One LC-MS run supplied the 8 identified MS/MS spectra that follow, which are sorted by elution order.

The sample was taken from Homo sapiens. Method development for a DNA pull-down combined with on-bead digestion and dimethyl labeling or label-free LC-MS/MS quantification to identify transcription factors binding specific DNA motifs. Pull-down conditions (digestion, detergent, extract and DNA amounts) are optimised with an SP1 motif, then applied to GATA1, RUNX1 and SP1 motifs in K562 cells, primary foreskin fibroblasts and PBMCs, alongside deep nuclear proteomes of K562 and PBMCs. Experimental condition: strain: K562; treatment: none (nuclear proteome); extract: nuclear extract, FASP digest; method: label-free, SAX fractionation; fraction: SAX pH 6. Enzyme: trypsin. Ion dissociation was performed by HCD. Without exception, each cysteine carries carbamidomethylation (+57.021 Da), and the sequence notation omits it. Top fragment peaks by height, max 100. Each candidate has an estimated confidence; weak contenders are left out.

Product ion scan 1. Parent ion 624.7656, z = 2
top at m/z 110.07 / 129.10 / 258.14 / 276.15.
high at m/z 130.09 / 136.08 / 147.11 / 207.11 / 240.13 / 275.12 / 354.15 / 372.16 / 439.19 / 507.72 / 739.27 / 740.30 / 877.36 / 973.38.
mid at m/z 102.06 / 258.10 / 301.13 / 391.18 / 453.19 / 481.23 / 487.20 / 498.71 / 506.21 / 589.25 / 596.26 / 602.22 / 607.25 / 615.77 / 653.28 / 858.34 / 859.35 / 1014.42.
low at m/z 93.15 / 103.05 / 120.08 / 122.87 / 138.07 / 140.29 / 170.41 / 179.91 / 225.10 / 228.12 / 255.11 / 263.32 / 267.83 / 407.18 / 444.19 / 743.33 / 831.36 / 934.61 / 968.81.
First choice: AYHHSFDDEK
Match probability: 99%
From protein: 3'-5' RNA helicase YTHDC2 (YTHDC2, Q9H6S0)
Fragment matches: 102.06 [Imm-E]; 110.07 [Imm-H]; 120.08 [Imm-F]; 129.10 [y1-H2O]; 130.09 [y1-NH3]; 136.08 [Imm-Y]; 147.11 [y1]; 207.11 [a2]; 225.10 [internal HS]; 258.14 [y2-H2O]; 275.12 [internal HH]; 276.15 [y2]; 301.13 [internal YH]; 354.15 [b3-H2O]; 372.16 [b3]; 391.18 [y3]; 439.19 [y7++]; 487.20 [b8++]; 498.71 [y8-H2O++]; 506.21 [y4]; 507.72 [y8++]; 589.25 [y9++]; 596.26 [b5]; 615.77 [prec-H2O++]; 653.28 [y5]; 740.30 [y6]; 743.33 [b6]; 858.34 [b7]; 859.35 [y7-H2O]; 877.36 [y7]; 973.38 [b8]; 1014.42 [y8]

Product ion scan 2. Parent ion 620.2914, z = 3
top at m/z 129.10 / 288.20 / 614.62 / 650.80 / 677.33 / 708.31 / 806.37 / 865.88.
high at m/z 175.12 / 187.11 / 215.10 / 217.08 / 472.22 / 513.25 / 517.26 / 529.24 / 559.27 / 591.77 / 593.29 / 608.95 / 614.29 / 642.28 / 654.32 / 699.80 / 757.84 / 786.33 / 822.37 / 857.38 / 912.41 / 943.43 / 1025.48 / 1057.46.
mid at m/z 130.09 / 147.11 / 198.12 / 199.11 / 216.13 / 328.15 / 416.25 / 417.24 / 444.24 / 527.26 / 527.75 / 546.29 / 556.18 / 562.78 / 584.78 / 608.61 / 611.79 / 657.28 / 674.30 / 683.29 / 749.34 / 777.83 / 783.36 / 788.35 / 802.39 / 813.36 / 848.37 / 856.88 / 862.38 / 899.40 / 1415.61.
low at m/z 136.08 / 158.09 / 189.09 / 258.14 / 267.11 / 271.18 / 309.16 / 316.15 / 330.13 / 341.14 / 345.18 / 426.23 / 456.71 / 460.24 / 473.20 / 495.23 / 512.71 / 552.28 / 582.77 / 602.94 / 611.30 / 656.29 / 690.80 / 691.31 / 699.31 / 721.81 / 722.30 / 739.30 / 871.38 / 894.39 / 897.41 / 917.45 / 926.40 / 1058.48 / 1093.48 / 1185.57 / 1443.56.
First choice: KSEVN[+0.9840]DKNHEMEEIR
Match probability: 99%
From protein: Structural maintenance of chromosomes protein 1A (SMC1A, Q14683)
Fragment matches: 158.09 [y1-NH3]; 175.12 [y1]; 187.11 [internal VN[+0.9840]-CO]; 189.09 [internal SE-CO]; 198.12 [b2-H2O]; 199.11 [b2-NH3]; 215.10 [internal VN[+0.9840]]; 216.13 [b2]; 217.08 [internal SE]; 267.11 [internal HE]; 271.18 [y2-NH3]; 288.20 [y2]; 316.15 [internal SEV]; 328.15 [b3-NH3]; 330.13 [internal VN[+0.9840]D]; 345.18 [b3]; 416.25 [a4]; 417.24 [y3]; 426.23 [b4-H2O]; 444.24 [b4]; 472.22 [y7++]; 495.23 [internal DKNH]; 527.26 [b9++]; 529.24 [y8++]; 546.29 [y4]; 559.27 [b5]; 584.78 [y9-NH3++]; 591.77 [b10++]; 593.29 [y9++]; 614.29 [prec-H2O+++]; 614.62 [prec-NH3+++]; 642.28 [y10-NH3++]; 650.80 [y10++]; 656.29 [b6-H2O]; 657.28 [b11++]; 674.30 [b6]; 677.33 [y5]; 699.31 [y11-H2O++]; 699.80 [y11-NH3++]; 708.31 [y11++]; 721.81 [b12++]; 749.34 [y12-NH3++]; 757.84 [y12++]; 777.83 [b13-NH3++]; 786.33 [b13++]; 788.35 [y6-H2O]; 802.39 [b7]; 806.37 [y6]; 813.36 [y13-H2O++]; 822.37 [y13++]; 856.88 [y14-H2O++]; 857.38 [y14-NH3++]; 865.88 [y14++]; 899.40 [b8-NH3]; 926.40 [y7-NH3]; 943.43 [y7]; 1057.46 [y8]; 1185.57 [y9]; 1415.61 [y11]

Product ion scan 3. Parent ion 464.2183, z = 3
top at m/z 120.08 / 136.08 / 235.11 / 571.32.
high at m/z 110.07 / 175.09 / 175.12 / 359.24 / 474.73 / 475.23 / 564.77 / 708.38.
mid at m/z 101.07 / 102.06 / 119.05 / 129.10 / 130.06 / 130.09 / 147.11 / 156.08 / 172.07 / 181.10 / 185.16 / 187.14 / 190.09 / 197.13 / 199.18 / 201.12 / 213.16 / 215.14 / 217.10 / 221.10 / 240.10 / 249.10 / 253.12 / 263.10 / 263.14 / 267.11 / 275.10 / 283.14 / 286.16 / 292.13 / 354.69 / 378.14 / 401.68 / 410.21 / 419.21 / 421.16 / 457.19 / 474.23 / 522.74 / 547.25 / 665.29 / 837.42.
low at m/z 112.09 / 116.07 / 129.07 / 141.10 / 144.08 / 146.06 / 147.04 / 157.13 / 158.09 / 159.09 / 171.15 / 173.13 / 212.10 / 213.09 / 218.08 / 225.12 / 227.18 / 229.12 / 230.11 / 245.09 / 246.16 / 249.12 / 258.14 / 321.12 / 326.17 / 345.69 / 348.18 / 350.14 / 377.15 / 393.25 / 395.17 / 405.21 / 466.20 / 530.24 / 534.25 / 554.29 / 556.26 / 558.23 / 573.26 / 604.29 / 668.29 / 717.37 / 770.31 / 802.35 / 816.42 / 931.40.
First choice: N[+0.9840]FYQEHPDLAR
Match probability: 99%
From protein: Probable ATP-dependent RNA helicase DDX5 (DDX5, P17844)
Fragment matches: 101.07 [Imm-Q]; 102.06 [Imm-E]; 110.07 [Imm-H]; 112.09 [Imm-R-NH3]; 120.08 [Imm-F]; 136.08 [Imm-Y]; 158.09 [y1-NH3]; 175.12 [y1]; 201.12 [internal DL-CO]; 213.09 [internal PD]; 229.12 [internal DL]; 235.11 [a2]; 245.09 [b2-H2O]; 246.16 [y2]; 249.10 [internal EH-H2O]; 263.10 [b2]; 267.11 [internal EH]; 286.16 [y5++]; 292.13 [internal YQ]; 326.17 [internal PDL]; 345.69 [y6-H2O++]; 354.69 [y6++]; 359.24 [y3]; 377.15 [internal QEH-H2O]; 395.17 [internal QEH]; 410.21 [y7-H2O++]; 419.21 [y7++]; 474.23 [y8-H2O++]; 474.73 [y8-NH3++]; 554.29 [y5-NH3]; 556.26 [y9-NH3++]; 558.23 [internal YQEH]; 564.77 [y9++]; 571.32 [y5]; 708.38 [y6]; 837.42 [y7]

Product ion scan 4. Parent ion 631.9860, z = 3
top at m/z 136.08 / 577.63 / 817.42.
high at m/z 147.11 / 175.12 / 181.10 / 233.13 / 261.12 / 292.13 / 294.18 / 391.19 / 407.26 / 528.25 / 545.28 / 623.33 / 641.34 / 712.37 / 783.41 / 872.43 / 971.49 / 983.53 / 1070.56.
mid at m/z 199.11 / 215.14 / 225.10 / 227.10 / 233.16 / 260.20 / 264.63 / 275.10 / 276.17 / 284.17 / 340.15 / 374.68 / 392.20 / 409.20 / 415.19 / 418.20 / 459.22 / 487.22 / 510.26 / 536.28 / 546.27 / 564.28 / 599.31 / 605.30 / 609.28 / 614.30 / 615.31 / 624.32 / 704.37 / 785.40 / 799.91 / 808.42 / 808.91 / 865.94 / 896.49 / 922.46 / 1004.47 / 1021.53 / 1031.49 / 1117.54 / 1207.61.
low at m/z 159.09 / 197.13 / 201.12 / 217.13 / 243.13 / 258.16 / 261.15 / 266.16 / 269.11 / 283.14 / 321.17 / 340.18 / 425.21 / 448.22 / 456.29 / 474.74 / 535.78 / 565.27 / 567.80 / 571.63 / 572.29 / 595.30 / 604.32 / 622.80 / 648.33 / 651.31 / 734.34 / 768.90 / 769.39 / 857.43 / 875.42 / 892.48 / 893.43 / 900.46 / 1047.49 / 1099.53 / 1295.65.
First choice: YPPELSHSSLAALHSER
Match probability: 99%
From protein: Genetic suppressor element 1 (GSE1, Q14687)
Fragment matches: 136.08 [Imm-Y]; 175.12 [y1]; 199.11 [internal PE-CO]; 201.12 [internal LS]; 215.14 [internal EL-CO]; 225.10 [internal SH]; 227.10 [internal PE]; 233.13 [a2]; 243.13 [internal EL]; 261.12 [b2]; 264.63 [y4++]; 321.17 [y5++]; 340.18 [internal PEL]; 391.19 [y3]; 459.22 [a4]; 487.22 [b4]; 528.25 [y4]; 535.78 [y10++]; 545.28 [y15+++]; 564.28 [internal PELSH]; 577.63 [y16+++]; 595.30 [y11-H2O++]; 604.32 [y11++]; 623.33 [y5-H2O]; 641.34 [y5]; 651.31 [internal PELSHS]; 704.37 [y13++]; 712.37 [y6]; 768.90 [y14++]; 769.39 [y14++ M+1]; 783.41 [y7]; 808.42 [y15-H2O++]; 808.91 [y15-NH3++]; 817.42 [y15++]; 857.43 [y16-NH3++]; 865.94 [y16++]; 896.49 [y8]; 983.53 [y9]; 1070.56 [y10]; 1207.61 [y11]

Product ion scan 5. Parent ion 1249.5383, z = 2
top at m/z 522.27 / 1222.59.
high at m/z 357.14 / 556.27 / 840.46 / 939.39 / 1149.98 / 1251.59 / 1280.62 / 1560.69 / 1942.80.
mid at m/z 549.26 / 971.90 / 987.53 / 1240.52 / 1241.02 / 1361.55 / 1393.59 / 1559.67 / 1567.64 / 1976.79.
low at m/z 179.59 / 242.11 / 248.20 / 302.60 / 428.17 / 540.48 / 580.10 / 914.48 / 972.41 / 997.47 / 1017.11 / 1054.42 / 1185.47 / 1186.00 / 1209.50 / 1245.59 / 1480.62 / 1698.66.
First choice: KAPGSDPFMSSGQGPN[+0.9840]GGMGDPYSR
Match probability: 90%
From protein: AT-rich interactive domain-containing protein 1A (ARID1A, O14497)
Fragment matches: 242.11 [internal PGS]; 357.14 [internal PGSD]; 522.27 [y4]; 556.27 [b6]; 939.39 [y9]; 971.90 [y19++]; 1054.42 [y10]; 1149.98 [y23++]; 1185.47 [y24++]; 1240.52 [prec-H2O++]; 1241.02 [prec-NH3++]; 1393.59 [y14]; 1480.62 [y15]; 1559.67 [b16]; 1567.64 [y16]; 1698.66 [y17]; 1942.80 [y19]; 1976.79 [b21]

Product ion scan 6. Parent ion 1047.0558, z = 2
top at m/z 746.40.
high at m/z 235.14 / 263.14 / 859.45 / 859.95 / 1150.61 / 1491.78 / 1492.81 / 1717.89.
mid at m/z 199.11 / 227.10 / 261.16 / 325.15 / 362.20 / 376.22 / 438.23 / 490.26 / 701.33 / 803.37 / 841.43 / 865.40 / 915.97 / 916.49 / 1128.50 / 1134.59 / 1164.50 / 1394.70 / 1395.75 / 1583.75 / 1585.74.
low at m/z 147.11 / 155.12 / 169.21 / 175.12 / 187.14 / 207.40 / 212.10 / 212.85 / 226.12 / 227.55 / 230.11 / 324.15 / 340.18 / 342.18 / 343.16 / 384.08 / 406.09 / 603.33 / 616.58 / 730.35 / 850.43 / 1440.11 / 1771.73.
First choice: VYLPEPPFPHAELIQTNK
Match probability: 90%
From protein: Integrator complex subunit 9 (INTS9, Q9NV88)
Fragment matches: 147.11 [y1]; 199.11 [internal PE-CO]; 212.10 [internal QT-H2O]; 227.10 [internal PE]; 230.11 [internal QT]; 235.14 [a2]; 261.16 [y2]; 263.14 [b2]; 324.15 [internal PEP]; 340.18 [internal LPE]; 342.18 [internal PPF]; 362.20 [y3]; 376.22 [b3]; 490.26 [y4]; 746.40 [y13++]; 850.43 [y15-H2O++]; 859.45 [y15++]; 859.95 [y15++ M+1]; 1150.61 [y10]; 1491.78 [y13]; 1717.89 [y15]

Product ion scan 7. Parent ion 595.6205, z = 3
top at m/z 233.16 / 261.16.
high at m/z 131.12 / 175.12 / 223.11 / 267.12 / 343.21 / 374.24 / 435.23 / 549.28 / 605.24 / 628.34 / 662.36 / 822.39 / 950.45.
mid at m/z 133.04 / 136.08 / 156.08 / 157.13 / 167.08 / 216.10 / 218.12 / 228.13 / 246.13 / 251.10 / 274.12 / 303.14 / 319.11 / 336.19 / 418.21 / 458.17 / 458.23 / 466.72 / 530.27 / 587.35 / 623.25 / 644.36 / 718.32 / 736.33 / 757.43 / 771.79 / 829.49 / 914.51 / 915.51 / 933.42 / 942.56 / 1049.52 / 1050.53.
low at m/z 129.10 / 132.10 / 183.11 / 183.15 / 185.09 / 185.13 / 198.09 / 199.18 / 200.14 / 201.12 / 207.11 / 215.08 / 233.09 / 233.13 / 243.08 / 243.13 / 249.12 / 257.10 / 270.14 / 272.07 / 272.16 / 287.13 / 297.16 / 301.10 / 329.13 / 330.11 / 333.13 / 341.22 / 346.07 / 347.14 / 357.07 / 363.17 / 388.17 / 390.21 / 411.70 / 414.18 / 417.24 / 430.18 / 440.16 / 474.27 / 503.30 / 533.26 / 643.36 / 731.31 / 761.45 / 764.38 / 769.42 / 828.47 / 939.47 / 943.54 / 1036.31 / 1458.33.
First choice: EMSQFIVQCLNPYR
Match probability: 99%
From protein: Histone-lysine N-methyltransferase SETD2 (SETD2, Q9BYW2)
Fragment matches: 133.04 [Imm-C(cam)]; 136.08 [Imm-Y]; 175.12 [y1]; 218.12 [y3++]; 233.09 [a2]; 243.08 [b2-H2O]; 329.13 [internal MSQ-H2O]; 330.11 [b3-H2O]; 341.22 [internal IVQ]; 347.14 [internal MSQ]; 363.17 [internal SQF]; 388.17 [internal VQC]; 411.70 [y6++]; 418.21 [y3-NH3]; 435.23 [y3]; 458.17 [b4-H2O]; 549.28 [y4]; 605.24 [b5-H2O]; 623.25 [b5]; 662.36 [y5]; 718.32 [b6-H2O]; 736.33 [b6]; 822.39 [y6]; 933.42 [y7-NH3]; 950.45 [y7]; 1049.52 [y8]

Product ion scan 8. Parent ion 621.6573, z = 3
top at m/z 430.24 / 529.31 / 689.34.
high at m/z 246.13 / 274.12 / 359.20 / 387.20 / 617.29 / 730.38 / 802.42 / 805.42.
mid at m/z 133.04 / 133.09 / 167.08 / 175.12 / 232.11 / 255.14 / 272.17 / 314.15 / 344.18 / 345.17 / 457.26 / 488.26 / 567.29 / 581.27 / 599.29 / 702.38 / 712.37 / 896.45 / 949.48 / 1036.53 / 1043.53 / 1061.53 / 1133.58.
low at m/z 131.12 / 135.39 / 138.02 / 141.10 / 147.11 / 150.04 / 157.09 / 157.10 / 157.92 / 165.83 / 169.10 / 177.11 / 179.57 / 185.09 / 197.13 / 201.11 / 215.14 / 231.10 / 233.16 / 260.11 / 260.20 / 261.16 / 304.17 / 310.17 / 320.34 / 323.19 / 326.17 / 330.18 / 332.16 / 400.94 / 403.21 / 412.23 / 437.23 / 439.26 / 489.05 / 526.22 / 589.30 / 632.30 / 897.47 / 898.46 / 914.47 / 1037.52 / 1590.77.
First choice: CLLTELPSFLCVASPR
Match probability: 99%
From protein: Chromatin-remodeling ATPase INO80 (INO80, Q9ULG1)
Fragment matches: 133.04 [a1]; 157.10 [internal PS-CO]; 167.08 [internal PS-H2O]; 175.12 [y1]; 185.09 [internal PS]; 197.13 [internal LT-H2O]; 215.14 [internal LT]; 231.10 [internal TE]; 232.11 [internal CV-CO]; 233.16 [internal FL-CO]; 246.13 [a2]; 255.14 [y2-NH3]; 260.11 [internal CV]; 261.16 [internal FL]; 272.17 [y2]; 274.12 [b2]; 314.15 [internal PSF-H2O]; 326.17 [internal LTE-H2O]; 332.16 [internal PSF]; 344.18 [internal LTE]; 345.17 [y6++]; 359.20 [y3]; 387.20 [b3]; 412.23 [y4-H2O]; 430.24 [y4]; 457.26 [internal LLTE]; 488.26 [b4]; 529.31 [y5]; 567.29 [y10++]; 589.30 [a5]; 599.29 [b5-H2O]; 617.29 [b5]; 689.34 [y6]; 702.38 [a6]; 712.37 [b6-H2O]; 730.38 [b6]; 802.42 [y7]; 896.45 [b8-H2O]; 914.47 [b8]; 949.48 [y8]; 1043.53 [b9-H2O]; 1061.53 [b9]; 1133.58 [y10]